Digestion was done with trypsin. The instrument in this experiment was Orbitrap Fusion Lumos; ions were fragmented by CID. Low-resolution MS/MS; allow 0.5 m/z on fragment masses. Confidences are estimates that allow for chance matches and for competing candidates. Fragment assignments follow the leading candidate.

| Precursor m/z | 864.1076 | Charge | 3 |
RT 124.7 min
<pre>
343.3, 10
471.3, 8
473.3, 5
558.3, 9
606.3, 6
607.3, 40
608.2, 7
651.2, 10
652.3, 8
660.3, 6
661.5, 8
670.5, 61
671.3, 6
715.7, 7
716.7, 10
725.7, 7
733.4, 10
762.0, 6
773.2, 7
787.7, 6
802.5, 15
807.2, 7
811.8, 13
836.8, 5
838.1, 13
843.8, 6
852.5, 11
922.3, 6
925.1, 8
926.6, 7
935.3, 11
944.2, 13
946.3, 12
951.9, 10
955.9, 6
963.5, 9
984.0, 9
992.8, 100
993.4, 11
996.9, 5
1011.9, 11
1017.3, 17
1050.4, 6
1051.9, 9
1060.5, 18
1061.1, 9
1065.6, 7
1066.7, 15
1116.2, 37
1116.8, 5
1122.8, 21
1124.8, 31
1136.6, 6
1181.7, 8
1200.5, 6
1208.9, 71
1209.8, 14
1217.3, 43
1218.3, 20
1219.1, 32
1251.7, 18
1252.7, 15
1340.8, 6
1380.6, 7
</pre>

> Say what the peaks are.
y5 (607.3), y9++ (670.5), y14++ (951.9), y15++ +M (1017.3), y16++ +S (1060.5), y17++ +Q (1124.8), b1 +(+229.16)-I (343.3), b2 +Q (471.3), b3 +S (558.3), b5 +ML (802.5), b8 +GNY (1136.6), b9 +D (1251.7), b10 +E (1380.6), b12++ +MK(+229.16) (935.3), b13++ +D (992.8), b15++ +FI (1122.8), b17++ +GD (1208.9), y9-H2O++ or a4 (661.5), y5 iso1 (608.2), b9 iso1 (1252.7)

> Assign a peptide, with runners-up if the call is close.
(+229.16)-IQSMLGNYDEMK(+229.16)DFIGDR
Match confidence: 0.99

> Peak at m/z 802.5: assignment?
The peak at m/z 802.5 is assigned to b5, which represents the first 5 residues (IQSML), charge 1+.

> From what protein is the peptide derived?
AF4/FMR2 family member 4 (AFF4, Q9UHB7), residues 52 to 69.

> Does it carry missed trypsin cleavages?
Uncut after K12; total 1.

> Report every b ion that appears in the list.
b1, b2, b3, b5, b8, b9, b10, b12, b13, b15 and b17.